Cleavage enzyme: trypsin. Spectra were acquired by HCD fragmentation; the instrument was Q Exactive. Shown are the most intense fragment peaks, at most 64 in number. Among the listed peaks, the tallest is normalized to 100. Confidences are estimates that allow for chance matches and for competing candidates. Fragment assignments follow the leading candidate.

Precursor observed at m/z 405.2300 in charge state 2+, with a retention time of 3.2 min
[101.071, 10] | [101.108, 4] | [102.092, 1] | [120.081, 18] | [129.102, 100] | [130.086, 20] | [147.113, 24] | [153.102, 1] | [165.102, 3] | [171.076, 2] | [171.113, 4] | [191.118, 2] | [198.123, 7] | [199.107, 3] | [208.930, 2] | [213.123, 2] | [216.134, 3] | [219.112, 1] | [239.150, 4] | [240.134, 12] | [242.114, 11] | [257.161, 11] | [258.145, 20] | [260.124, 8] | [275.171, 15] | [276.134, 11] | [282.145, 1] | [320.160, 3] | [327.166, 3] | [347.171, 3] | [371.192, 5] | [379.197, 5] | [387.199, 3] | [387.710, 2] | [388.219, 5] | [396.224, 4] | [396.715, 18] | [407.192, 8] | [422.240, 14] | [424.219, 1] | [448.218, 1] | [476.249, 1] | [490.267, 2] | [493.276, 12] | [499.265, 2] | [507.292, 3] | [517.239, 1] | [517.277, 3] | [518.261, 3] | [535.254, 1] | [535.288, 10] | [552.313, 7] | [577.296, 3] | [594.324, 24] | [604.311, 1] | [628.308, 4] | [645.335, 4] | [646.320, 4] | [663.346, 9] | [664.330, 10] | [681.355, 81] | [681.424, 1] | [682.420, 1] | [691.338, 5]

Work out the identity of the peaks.
| m/z | ion |
|---|---|
| 129.102 | y1-H2O |
| 681.355 | y6 |
| 594.324 | y5 |
| 147.113 | y1 |
| 130.086 | y1-NH3 |
| 258.145 | y2-NH3 |
| 396.715 | parent-NH3++ |
| 120.081 | Imm-F |
| 275.171 | y2 |
| 422.240 | y3 |
| 493.276 | y4 |
| 242.114 | int(STA-H2O) |
| 276.134 | int(FQ) |
| 257.161 | y2-H2O |
| 101.071 | Imm-Q |
| 664.330 | y6-NH3 |
| 535.288 | b5 |
| 663.346 | b6 |
| 260.124 | int(STA) |
| 407.192 | int(STAF) |
| 198.123 | b2-H2O |
| 388.219 | b4 |
| 371.192 | b4-NH3 |
| 101.108 | a1 |
| 646.320 | b6-NH3 |
| 645.335 | b6-H2O |
| 396.224 | parent-H2O++ |
| 518.261 | b5-NH3 |
| 320.160 | int(TAF) |
| 517.277 | b5-H2O |
| 199.107 | b2-NH3 |
| 507.292 | a5 |
| 347.171 | int(AFQ) |
| 577.296 | y5-NH3 |
| 216.134 | b2 |
| 191.118 | int(AF-CO) |
| 476.249 | y4-NH3 |
| 448.218 | int(TAFQ) |
| 219.112 | int(AF) |

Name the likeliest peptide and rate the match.
* KSTAFQK, 99%

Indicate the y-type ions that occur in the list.
y1, y2, y3, y4, y5 and y6.

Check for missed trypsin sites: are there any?
Total missed: 1 (after K1).

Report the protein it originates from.
Myosin-binding protein C, cardiac-type (MYBPC3, Q14896), residues 361 to 367.